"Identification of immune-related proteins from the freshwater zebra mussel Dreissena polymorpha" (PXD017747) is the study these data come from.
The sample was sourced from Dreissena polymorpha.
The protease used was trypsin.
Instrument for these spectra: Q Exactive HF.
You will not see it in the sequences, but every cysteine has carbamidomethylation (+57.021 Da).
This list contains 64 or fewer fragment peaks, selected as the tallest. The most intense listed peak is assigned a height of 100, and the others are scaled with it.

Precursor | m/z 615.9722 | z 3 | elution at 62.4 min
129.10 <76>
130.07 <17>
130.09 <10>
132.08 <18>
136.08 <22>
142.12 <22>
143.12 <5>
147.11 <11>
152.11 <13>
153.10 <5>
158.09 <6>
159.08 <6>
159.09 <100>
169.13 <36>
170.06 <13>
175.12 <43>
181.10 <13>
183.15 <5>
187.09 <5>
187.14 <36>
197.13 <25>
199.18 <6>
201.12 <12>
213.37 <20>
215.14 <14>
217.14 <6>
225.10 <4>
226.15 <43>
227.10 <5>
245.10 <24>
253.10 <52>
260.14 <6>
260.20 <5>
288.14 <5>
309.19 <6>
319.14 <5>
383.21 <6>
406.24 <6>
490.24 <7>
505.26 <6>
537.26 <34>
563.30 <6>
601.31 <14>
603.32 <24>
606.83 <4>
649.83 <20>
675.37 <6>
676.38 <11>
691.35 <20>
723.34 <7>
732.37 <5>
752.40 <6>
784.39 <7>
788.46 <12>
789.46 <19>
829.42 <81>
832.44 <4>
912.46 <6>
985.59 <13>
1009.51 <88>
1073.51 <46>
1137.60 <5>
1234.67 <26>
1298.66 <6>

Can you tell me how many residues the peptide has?
Residues: 14.

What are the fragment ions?
175.12 -> y1, 490.24 -> y3, 603.32 -> y4, 732.37 -> y5, 829.42 -> y6, 1073.51 -> y8, 537.26 -> y8++, 601.31 -> y9++, 1298.66 -> y10, 649.83 -> y10++, 723.34 -> y11++, 215.14 -> b2, 158.09 -> y1-NH3, 912.46 -> y7-CH4SO, 1009.51 -> y8-CH4SO, 505.26 -> y8-CH4SO++, 1137.60 -> y9-CH4SO, 691.35 -> y11-CH4SO++, 197.13 -> b2-H2O, 383.21 -> b3-H2O, 187.14 -> a2, 159.09 -> imm(W)

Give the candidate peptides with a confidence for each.
LTWM(ox)PKPM(ox)PELWER (99%)